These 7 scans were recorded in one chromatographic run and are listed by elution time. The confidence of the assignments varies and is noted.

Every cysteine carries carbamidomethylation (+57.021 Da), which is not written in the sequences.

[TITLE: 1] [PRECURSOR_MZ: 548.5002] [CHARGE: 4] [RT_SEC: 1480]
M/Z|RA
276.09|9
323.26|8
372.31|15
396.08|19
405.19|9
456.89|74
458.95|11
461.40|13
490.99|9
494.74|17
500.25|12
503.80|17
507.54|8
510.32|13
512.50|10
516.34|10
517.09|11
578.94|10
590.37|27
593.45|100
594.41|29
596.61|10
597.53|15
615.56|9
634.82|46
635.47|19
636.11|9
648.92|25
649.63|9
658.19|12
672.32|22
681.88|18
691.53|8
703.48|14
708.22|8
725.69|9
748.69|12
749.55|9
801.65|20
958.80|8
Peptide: CEDGKWTEPPKCIEGQEK
Certainty: firm
Close rivals: nothing close
Protein: Coagulation factor XIII B chain (F13B, P05160)
Order not shown by the fragments: C1-E2, G4-T7, P9-C12, I13-E14, G15-Q16, E17-K18
Annotated peaks: 276.09 (y2), 461.40 (y4), 703.48 (y6), 593.45 (y10^2+), 658.19 (y11^2+), 634.82 (y16^3+), 405.19 (b3), 503.80 (b8^2+), 958.80 (b16^2+), 590.37 (y5 or b5), 801.65 (y13^2+ or b13^2+)

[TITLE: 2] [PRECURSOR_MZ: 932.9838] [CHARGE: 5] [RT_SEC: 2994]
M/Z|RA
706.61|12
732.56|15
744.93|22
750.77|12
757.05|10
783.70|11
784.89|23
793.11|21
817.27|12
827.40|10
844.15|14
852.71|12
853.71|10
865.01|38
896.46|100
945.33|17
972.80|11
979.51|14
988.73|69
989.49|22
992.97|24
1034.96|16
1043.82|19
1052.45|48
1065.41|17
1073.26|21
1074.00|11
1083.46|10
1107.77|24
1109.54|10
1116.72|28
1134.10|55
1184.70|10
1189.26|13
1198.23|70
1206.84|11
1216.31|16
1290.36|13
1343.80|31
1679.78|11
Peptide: CTEGFNVDKKCQCDELCSYYQSCCTDYTAECKPQVTR
Certainty: good
Close rivals: nothing close
Protein: Vitronectin (VTN, P04004)
Order not shown by the fragments: C1-L16, S22-C23, T25-R37
Annotated peaks: 784.89 (y13^2+), 865.01 (y14^2+), 988.73 (y16^2+), 1052.45 (y17^2+), 1134.10 (y18^2+), 992.97 (b16^2+), 1073.26 (b17^2+), 1116.72 (b18^2+), 744.93 (b18^3+), 1198.23 (b19^2+), 1343.80 (b21^2+), 896.46 (b21^3+)

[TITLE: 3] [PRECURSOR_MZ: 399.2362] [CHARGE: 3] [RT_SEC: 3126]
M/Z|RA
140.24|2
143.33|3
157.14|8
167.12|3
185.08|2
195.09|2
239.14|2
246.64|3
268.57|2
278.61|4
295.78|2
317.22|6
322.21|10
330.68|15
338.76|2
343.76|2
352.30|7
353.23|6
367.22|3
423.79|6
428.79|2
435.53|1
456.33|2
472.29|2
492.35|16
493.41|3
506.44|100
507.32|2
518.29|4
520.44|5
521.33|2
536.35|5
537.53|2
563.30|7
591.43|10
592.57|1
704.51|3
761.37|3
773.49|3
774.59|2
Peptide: ALLHKPEM[+15.9949]IK
Certainty: fair
Close rivals: nothing close
Annotated peaks: 536.35 (y4), 268.57 (y4^2+), 317.22 (y5^2+), 761.37 (y6), 506.44 (y8^2+), 185.08 (b2), 563.30 (b5), 330.68 (b6^2+), 518.29 (y4-H2O), 167.12 (b2-H2O), 157.14 (a2), 537.53 (y4 M+1)

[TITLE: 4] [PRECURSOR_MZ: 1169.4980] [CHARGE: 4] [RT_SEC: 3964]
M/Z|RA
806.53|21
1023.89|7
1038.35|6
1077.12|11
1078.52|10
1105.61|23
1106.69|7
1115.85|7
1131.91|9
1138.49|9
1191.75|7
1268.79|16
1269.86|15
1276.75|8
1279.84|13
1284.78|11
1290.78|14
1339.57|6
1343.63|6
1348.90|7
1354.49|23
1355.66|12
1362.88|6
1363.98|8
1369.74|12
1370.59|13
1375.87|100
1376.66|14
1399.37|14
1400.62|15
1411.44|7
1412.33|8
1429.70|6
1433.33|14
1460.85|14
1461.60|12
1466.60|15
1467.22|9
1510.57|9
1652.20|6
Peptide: MFTTAPDQVDKEDEDFQESNKM[+15.9949]HSMNGFMYGNQPGLTMCK
Certainty: speculative
Close rivals: MFTTAPDQVDKEDEDFQESNKMHSM[+15.9949]NGFMYGNQPGLTMCK (speculative); M[+15.9949]FTTAPDQVDKEDEDFQESNKMHSMNGFMYGNQPGLTMCK (speculative); MFTTAPDQVDKEDEDFQESNKMHSMNGFM[+15.9949]YGNQPGLTMCK (speculative)
Protein: Ceruloplasmin (CP, P00450)
Annotated peaks under the best match: 806.53 (y7), 1105.61 (y10), 1268.79 (y11), 1339.57 (y23^2+), 1023.89 (y26^3+), 1466.60 (y38^3+), 1370.59 (b23^2+), 1290.78 (b33^3+), 1510.57 (b39^3+), 1078.52 (a10), 1269.86 (y11 M+1)

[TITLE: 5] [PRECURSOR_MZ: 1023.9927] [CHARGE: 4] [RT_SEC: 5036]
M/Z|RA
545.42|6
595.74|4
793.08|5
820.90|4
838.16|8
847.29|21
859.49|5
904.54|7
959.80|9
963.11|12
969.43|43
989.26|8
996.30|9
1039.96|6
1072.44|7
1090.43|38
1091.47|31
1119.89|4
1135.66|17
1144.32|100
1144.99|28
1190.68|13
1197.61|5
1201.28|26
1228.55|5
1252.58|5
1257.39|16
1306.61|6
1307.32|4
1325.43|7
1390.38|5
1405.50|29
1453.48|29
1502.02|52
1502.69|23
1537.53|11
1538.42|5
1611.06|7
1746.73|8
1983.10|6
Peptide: KCSGTEASVVAPPPVVLLPDVETPSEEDCMFGNGKGYR
Certainty: good
Close rivals: nothing close
Protein: Plasminogen (PLG, P00747)
Order not shown by the fragments: C2-V10, P14-L17, L18-V21, E22-T23, P24-R38
Annotated peaks: 1746.73 (y15), 989.26 (y17^2+), 1201.28 (y21^2+), 1405.50 (y25^2+), 969.43 (y26^3+), 1502.02 (y27^2+), 1537.53 (y28^2+), 1983.10 (y37^2+), 1090.43 (b11), 847.29 (b17^2+), 1135.66 (y20-H2O^2+), 1072.44 (b11-H2O), 838.16 (b17-H2O^2+), 996.30 (y27-NH3^3+ or y27-H2O^3+), 1144.32 (y20^2+ or y32^3+), 1257.39 (b25-H2O^2+ or y22^2+), 1091.47 (b11 M+1)

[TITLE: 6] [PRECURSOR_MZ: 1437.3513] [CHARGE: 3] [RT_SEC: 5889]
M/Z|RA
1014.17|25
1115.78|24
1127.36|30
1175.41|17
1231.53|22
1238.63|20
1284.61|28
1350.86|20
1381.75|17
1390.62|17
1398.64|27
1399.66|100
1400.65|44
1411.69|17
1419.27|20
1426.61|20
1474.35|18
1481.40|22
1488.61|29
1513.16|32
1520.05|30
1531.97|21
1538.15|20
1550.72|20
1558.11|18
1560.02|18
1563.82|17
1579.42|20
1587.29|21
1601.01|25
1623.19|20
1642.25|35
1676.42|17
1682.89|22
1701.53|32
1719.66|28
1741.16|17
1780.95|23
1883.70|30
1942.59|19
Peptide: YRLHDNQNGWSGDSAPVELILSDETLPAPEFSPEPESGR
Certainty: tentative
Close rivals: nothing close
Annotated peaks: 1231.53 (y11), 1399.66 (y13), 1014.17 (b18^2+), 1127.36 (b20^2+), 1883.70 (b34^2+), 1411.69 (b12-NH3), 1390.62 (b25-H2O^2+), 1284.61 (b10 or b23^2+), 1400.65 (y13 M+1)

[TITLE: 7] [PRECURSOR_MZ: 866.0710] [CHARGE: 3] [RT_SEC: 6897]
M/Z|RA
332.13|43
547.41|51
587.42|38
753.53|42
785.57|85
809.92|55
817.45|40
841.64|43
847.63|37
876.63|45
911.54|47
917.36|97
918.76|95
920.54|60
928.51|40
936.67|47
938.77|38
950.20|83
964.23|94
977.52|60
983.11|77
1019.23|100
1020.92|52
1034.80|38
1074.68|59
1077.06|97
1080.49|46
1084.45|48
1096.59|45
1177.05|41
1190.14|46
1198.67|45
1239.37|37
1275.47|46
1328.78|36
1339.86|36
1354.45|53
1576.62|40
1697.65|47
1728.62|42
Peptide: unidentified

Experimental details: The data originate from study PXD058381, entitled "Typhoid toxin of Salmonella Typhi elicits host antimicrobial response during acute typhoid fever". Taxon: Homo sapiens. Sample details: material: blood plasma, immunodepleted of 14 abundant proteins. Digestion protease: trypsin. Instrument = LTQ Orbitrap Elite; fragmentation = CID. MS2 resolution: low (0.5 m/z tolerance).